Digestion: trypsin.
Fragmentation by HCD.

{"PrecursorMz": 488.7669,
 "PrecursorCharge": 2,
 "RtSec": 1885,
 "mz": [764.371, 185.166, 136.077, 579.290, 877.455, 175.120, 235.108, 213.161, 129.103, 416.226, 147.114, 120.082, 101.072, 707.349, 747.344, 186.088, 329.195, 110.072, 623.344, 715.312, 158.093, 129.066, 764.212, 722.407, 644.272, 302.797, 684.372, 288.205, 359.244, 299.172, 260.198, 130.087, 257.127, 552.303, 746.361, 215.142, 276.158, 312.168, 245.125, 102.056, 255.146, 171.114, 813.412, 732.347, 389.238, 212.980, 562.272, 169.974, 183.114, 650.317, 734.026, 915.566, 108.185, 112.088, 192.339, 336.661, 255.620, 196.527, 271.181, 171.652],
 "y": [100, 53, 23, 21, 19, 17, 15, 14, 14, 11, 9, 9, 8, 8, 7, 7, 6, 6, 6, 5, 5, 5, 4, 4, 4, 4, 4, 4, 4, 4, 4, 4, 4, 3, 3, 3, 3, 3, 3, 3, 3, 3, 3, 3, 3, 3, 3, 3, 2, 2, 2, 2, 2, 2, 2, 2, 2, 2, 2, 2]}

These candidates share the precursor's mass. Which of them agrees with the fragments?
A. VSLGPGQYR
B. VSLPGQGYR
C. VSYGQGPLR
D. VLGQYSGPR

Choice D (VLGQYSGPR). Matches among the b and y ions: 2 for A, 2 for B, 3 for C and 8 for D.

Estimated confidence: confident, 99%
Peak identities: 101.07: Q immonium; 112.09: R-NH3 immonium; 136.08: Y immonium; 158.09: y1-NH3; 171.11: int LG; 175.12: y1; 185.17: a2; 186.09: int GQ; 213.16: b2; 255.15: y2-NH3; 299.17: int LGQ; 312.17: y3-NH3; 329.20: y3; 416.23: y4; 579.29: y5; 707.35: y6; 746.36: y7-H2O; 747.34: y7-NH3; 764.37: y7; 877.46: y8